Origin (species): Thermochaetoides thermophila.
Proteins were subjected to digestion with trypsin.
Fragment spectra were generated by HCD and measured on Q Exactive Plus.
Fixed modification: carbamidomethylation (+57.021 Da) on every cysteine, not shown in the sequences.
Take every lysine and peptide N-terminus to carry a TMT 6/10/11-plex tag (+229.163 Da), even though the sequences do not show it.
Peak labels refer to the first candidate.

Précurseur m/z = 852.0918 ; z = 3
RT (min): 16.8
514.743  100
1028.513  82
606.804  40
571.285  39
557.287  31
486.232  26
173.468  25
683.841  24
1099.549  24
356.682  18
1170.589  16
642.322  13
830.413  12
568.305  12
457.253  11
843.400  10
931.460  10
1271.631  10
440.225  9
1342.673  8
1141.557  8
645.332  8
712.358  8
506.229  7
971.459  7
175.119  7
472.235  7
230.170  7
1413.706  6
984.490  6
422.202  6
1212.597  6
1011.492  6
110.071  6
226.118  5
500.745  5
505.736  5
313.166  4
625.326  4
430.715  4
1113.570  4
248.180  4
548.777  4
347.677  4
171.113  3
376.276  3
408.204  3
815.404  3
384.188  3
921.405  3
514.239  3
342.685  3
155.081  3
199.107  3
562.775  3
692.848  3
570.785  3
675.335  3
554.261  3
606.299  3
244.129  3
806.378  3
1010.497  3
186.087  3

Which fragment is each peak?
- b8(2+), 514.743
- y10, 1028.513
- b10(2+), 606.804
- b9(2+), 571.285
- b7(2+), 486.232
- b12-H2O(2+), 683.841
- y11, 1099.549
- b5(2+), 356.682
- y12, 1170.589
- b11(2+), 642.322
- y8, 830.413
- b3, 568.305
- y4, 457.253
- b6, 843.400
- y9, 931.460
- y13, 1271.631
- y4-NH3, 440.225
- y14, 1342.673
- b9, 1141.557
- y6, 645.332
- b5, 712.358
- b8-NH3(2+), 506.229
- b7, 971.459
- y1, 175.119
- intact tag, 230.170
- y15, 1413.706
- b6(2+), 422.202
- b10, 1212.597
- y10-NH3, 1011.492
- imm(H), 110.071
- internal AAT-H2O, 226.118
- b8-H2O(2+), 505.736
- b4(2+), 313.166
- b4, 625.326
- a9, 1113.570
- b5-H2O(2+), 347.677
- internal GL, 171.113
- a6, 815.404
- internal PTGQ, 384.188
- internal PG, 155.081
- internal PT, 199.107
- b9-NH3(2+), 562.775
- b12(2+), 692.848
- internal AAT, 244.129
- y10-H2O, 1010.497
- internal QG, 186.087

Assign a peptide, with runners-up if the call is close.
{"NSHGSMQGLAATAAPTGQSTPGQR": "near certain"}